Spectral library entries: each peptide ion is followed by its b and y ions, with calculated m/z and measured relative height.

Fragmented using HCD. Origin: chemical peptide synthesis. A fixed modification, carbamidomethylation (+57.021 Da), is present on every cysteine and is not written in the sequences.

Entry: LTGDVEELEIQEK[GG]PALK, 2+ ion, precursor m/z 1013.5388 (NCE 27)
147.113	60	y1
215.139	90	b2
260.197	90	y2
331.234	40	y3
387.187	250	b4
428.287	999	y4
486.256	140	b5
615.298	160	b6
670.425	350	y5
706.393	20	y11^2
744.341	260	b7
770.914	50	y12^2
799.467	300	y6
820.449	60	y13^2
857.425	200	b8
877.962	20	y14^2
906.473	140	y15^2
927.526	659	y7
956.997	140	y16^2
986.468	340	b9
1040.610	609	y8
1099.552	160	b10
1169.652	759	y9
1227.610	60	b11
1282.737	490	y10
1356.653	80	b12
1411.779	350	y11
1540.822	390	y12
1598.791	120	b13
1639.890	40	y13
1811.938	20	y15

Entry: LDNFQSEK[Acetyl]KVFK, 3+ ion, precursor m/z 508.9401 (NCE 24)
147.113	30	y1
229.118	100	b2
294.181	30	y2
343.161	30	b3
346.229	10	y5^2
454.266	30	y7^2
518.295	50	y8^2
591.830	130	y9^2
648.851	390	y10^2
691.450	10	y5
706.364	999	y11^2
907.525	50	y7
1035.583	10	y8

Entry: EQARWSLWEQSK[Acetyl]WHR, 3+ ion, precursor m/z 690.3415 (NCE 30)
175.119	380	y1
249.632	30	y3^2
258.108	80	b2
312.178	380	y2
334.685	50	y4^2
378.201	140	y5^2
379.683	40	b6^2
436.225	20	b7^2
442.230	140	y6^2
485.247	70	b4
498.257	519	y3
506.752	180	y7^2
529.264	110	b8^2
593.786	110	b9^2
599.791	240	y8^2
656.333	40	y9^2
657.815	30	b10^2
668.363	300	y4
671.326	40	b5
699.849	40	y10^2
701.331	20	b11^2
755.395	829	y5
758.358	220	b6
786.384	20	b12^2
792.889	40	y11^2
870.940	40	y12^2
871.442	999	b7
879.423	20	b13^2
883.453	739	y6
906.458	180	y13^2
947.953	50	b14^2
970.487	40	y14^2
1012.496	529	y7
1057.521	380	b8
1186.564	270	b9
1198.575	150	y8
1314.623	40	b10
1401.655	50	b11
1571.760	20	b12

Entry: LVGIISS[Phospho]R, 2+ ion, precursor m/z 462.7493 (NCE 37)
175.119	400	y1
213.160	999	b2
270.181	919	b3
429.149	50	y3
542.233	150	y4
712.339	370	y6
811.407	60	y7

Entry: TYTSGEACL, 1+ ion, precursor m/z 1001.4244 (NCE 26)
265.118	216	b2
292.133	716	y2
363.170	257	y3
492.212	297	y4
549.234	283	y5
636.266	688	y6
639.262	648	b6
710.299	999	b7
737.313	985	y7
870.330	580	b8

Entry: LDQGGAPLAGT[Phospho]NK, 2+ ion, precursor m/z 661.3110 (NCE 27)
147.113	120	y1
229.118	220	b2
261.156	80	y2
357.177	250	b3
390.686	50	y7^2
414.198	120	b4
471.220	50	b5
499.191	100	y4
542.257	180	b6
547.255	170	y11^2
570.228	200	y5
752.394	60	b8
780.365	999	y7
851.402	80	y8
908.424	260	y9
965.445	569	y10
1208.531	60	y12

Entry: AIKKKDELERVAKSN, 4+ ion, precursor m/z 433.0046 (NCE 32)
133.061	290	y1
185.128	140	b2
220.093	180	y2
285.210	80	b5^2
337.701	50	y6^2
342.724	80	b6^2
348.188	60	y3
402.222	50	y7^2
404.575	30	b10^3
407.245	30	b7^2
419.225	50	y4
430.233	30	y11^3
437.598	20	b11^3
441.318	10	b4
458.764	130	y8^2
461.277	60	b12^3
463.787	20	b8^2
472.932	160	y12^3
515.630	999	y13^3
518.293	30	y5
523.285	140	y9^2
528.308	20	b9^2
532.986	60	b14^3
553.325	220	y14^3
580.799	150	y10^2
644.846	270	y11^2
655.893	30	b11^2
674.394	10	y6
691.412	60	b12^2
708.894	240	y12^2
755.459	20	b13^2
772.941	20	y13^2
803.437	20	y7
916.521	10	y8
1045.564	20	y9
1160.591	30	y10

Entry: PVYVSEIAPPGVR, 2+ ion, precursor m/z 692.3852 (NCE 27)
175.119	40	y1
197.128	500	b2
360.192	689	b3
428.262	40	y4
459.260	320	b4
463.259	10	y9^2
525.314	999	y5
546.292	110	b5
594.325	20	y11^2
596.352	599	y6
675.335	210	b6
709.436	350	y7
788.419	160	b7
838.478	250	y8
859.456	220	b8
925.510	859	y9
1024.579	310	y10
1187.642	470	y11
1286.710	30	y12

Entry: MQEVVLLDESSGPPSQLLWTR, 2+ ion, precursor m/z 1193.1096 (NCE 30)
175.119	170	y1
260.106	480	b2
276.167	320	y2
389.149	739	b3
462.246	450	y3
488.217	619	b4
575.330	190	y4
587.286	330	b5
688.414	170	y5
700.370	300	b6
813.454	90	b7
816.473	30	y6
928.481	40	b8
1000.557	110	y8
1057.523	40	b9
1097.610	999	y9
1154.632	689	y10
1241.664	370	y11
1328.696	420	y12
1457.738	270	y13
1572.765	509	y14
1685.849	230	y15
1798.933	150	y16

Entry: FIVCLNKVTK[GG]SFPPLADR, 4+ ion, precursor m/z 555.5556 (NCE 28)
175.119	90	y1
261.160	400	b2
286.164	80	y5^2
290.146	20	y2
334.690	839	y6^2
360.228	60	b3
361.183	180	y3
408.224	40	y7^2
438.244	10	b7^2
474.267	180	y4
517.950	30	b12^3
520.259	30	b4
538.302	30	b9^2
550.301	50	b13^3
571.320	969	y5
572.809	50	y9^2
582.652	20	b14^3
620.665	20	y15^3
623.333	80	y10^2
633.343	60	b5
653.688	80	y16^3
659.371	30	b10^2
668.373	999	y6
672.867	20	y11^2
691.382	70	y17^3
702.887	30	b11^2
736.915	20	y12^2
747.386	20	b6
776.421	50	b12^2
793.936	40	y13^2
815.441	90	y7
850.478	100	y14^2
875.481	30	b7
902.473	60	y8
930.493	50	y15^2
974.549	40	b8
1075.597	30	b9
1144.611	20	y9

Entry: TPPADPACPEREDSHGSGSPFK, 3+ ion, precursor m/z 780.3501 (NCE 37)
147.113	170	y1
199.108	290	b2
294.181	130	y2
296.160	40	b3
391.234	490	y3
452.220	40	y9^2
478.266	90	y4
482.225	30	b5
535.287	90	y5
622.320	60	y6
679.341	160	y7
765.353	40	y14^2
816.400	60	y8
845.368	70	y15^2
880.886	70	y16^2
903.432	120	y9
929.413	999	y17^2
986.926	60	y18^2
1018.459	20	y10
1022.445	60	y19^2
1023.435	40	b20^2
1070.971	310	y20^2
1529.698	40	y14

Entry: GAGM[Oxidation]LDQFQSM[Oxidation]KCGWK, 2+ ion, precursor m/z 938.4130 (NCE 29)
147.113	363	y1
186.087	394	b3
333.123	818	b4
333.192	272	y2
390.214	969	y3
550.244	939	y4
561.234	545	b6
678.339	605	y5
715.813	272	y11^2
772.355	484	y12^2
912.407	999	y7
1040.465	515	y8
1187.534	515	y9
1315.592	696	y10
1430.619	605	y11

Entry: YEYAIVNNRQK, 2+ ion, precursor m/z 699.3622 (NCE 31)
293.113	892	b2
436.259	107	y7^2
456.177	428	b3
471.778	178	y8^2
527.214	321	b4
545.315	143	y4
553.309	714	y9^2
617.831	178	y10^2
659.358	535	y5
758.427	999	y6
871.511	535	y7
942.548	535	y8
1105.611	392	y9